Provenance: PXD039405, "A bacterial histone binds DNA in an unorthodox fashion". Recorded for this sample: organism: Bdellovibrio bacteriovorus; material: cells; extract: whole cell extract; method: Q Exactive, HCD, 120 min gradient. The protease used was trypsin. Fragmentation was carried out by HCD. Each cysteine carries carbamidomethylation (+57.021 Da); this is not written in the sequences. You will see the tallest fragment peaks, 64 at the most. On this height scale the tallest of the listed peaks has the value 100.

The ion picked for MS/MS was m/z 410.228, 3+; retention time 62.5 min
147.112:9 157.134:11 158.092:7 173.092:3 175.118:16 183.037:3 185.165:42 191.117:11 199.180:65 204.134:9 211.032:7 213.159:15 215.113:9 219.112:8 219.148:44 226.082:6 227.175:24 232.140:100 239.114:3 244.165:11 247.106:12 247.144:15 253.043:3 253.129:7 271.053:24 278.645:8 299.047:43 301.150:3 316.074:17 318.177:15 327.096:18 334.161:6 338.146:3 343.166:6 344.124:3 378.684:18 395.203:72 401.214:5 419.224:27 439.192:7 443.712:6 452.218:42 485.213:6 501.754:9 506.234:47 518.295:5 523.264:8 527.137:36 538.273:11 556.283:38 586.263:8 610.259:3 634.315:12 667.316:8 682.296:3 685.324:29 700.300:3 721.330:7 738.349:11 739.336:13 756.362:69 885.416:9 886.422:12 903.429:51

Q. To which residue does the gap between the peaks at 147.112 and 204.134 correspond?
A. The gap comes to 57.022. The residue that fits is glycine (G), residue mass 57.021.

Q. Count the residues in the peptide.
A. Its length is 11 residues.

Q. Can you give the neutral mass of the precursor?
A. By the relation M = (m/z − 1.00728) × 3, M is 1227.662 Da.

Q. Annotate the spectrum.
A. 147.112 (y1+ +K) | 204.134 (y2+ +G) | 318.177 (y3+ +N) | 419.224 (y4+ +T) | 556.283 (y5+ +H) | 278.645 (y5++) | 685.324 (y6+ +E) | 343.166 (y6++) | 756.362 (y7+ +A) | 378.684 (y7++) | 903.429 (y8+ +F) | 452.218 (y8++) | 501.754 (y9++ +V) | 227.175 (b2+ +IL) | 301.150 (y3-NH3+) | 401.214 (y4-H2O+) | 538.273 (y5-H2O+) | 667.316 (y6-H2O+) | 334.161 (y6-H2O++) | 738.349 (y7-H2O+) | 739.336 (y7-NH3+) | 885.416 (y8-H2O+) | 199.180 (a2+) | 185.165 (internal-LV-CO) | 191.117 (internal-FA-CO) | 213.159 (internal-LV) | 219.112 (internal-FA) | 219.148 (internal-VF-CO) | 239.114 (internal-HT) | 247.144 (internal-VF) | 338.146 (internal-AEH) | 439.192 (internal-AEHT) | 485.213 (internal-FAEH)

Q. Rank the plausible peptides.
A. ILVFAEHTNGK (99%)

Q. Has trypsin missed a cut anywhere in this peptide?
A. Zero missed sites.